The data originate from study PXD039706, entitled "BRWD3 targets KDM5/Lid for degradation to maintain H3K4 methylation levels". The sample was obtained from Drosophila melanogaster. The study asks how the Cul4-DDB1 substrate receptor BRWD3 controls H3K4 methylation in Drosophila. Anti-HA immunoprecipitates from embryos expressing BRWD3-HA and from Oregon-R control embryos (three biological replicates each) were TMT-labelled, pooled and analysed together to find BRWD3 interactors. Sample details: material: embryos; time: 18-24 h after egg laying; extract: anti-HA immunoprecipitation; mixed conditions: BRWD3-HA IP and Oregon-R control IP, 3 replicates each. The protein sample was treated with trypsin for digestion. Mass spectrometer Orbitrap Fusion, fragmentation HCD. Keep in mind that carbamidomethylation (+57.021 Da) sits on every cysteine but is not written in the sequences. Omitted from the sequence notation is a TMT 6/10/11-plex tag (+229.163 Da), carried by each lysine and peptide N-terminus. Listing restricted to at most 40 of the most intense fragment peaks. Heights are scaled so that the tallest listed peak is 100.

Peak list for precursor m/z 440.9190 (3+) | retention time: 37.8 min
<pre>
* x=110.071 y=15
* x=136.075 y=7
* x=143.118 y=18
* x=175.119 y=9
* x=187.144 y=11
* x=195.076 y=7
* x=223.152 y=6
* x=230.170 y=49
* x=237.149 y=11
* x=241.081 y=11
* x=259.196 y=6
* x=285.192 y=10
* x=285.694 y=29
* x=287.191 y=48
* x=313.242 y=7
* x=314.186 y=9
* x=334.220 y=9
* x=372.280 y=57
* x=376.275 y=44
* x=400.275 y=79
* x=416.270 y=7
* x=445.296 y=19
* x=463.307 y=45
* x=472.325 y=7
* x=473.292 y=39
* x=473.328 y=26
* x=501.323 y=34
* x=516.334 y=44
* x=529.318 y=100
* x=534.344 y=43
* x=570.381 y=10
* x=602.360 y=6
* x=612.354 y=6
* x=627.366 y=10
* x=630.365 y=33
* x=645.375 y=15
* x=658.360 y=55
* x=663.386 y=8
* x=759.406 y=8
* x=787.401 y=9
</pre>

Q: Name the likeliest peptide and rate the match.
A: GIEEEASK [confident]

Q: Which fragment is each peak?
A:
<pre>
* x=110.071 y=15 [?]
* x=136.075 y=7 [?]
* x=143.118 y=18 [?]
* x=175.119 y=9 [?]
* x=187.144 y=11 [?]
* x=195.076 y=7 [?]
* x=223.152 y=6 [y2-H2O^2+]
* x=230.170 y=49 [cleaved tag]
* x=237.149 y=11 [?]
* x=241.081 y=11 [?]
* x=259.196 y=6 [a1]
* x=285.192 y=10 [?]
* x=285.694 y=29 [?]
* x=287.191 y=48 [b1]
* x=313.242 y=7 [?]
* x=314.186 y=9 [?]
* x=334.220 y=9 [?]
* x=372.280 y=57 [a2]
* x=376.275 y=44 [y1]
* x=400.275 y=79 [b2]
* x=416.270 y=7 [?]
* x=445.296 y=19 [y2-H2O]
* x=463.307 y=45 [y2]
* x=472.325 y=7 [?]
* x=473.292 y=39 [?]
* x=473.328 y=26 [?]
* x=501.323 y=34 [a3]
* x=516.334 y=44 [y3-H2O]
* x=529.318 y=100 [b3]
* x=534.344 y=43 [y3]
* x=570.381 y=10 [?]
* x=602.360 y=6 [?]
* x=612.354 y=6 [?]
* x=627.366 y=10 [?]
* x=630.365 y=33 [a4]
* x=645.375 y=15 [y4-H2O]
* x=658.360 y=55 [b4]
* x=663.386 y=8 [y4]
* x=759.406 y=8 [a5]
* x=787.401 y=9 [b5]
</pre>

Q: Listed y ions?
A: y1, y2, y3 and y4.

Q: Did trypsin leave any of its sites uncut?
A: Missed cleavages: none.

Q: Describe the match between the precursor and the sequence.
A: The deviation from the calculated m/z of 440.9186 is +1.0 ppm.

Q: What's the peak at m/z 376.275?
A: Peak at m/z 376.275, assigned y1: the last residue (K), charge 1+.